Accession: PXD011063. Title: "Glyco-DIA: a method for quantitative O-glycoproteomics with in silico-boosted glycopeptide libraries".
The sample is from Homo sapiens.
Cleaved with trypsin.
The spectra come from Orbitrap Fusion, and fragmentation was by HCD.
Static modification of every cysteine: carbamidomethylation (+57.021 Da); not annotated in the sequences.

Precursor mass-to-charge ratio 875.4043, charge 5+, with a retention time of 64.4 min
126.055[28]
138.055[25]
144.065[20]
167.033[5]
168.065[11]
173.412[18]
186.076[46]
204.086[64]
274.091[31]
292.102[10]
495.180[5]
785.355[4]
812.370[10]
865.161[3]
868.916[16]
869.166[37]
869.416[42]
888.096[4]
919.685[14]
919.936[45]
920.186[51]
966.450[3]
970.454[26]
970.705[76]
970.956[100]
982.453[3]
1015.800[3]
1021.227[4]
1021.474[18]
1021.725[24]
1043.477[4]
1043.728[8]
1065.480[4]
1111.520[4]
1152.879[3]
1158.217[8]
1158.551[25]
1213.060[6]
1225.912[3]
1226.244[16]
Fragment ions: no assignments
Possible identities: none found
Measured neutral mass: 4371.985 Da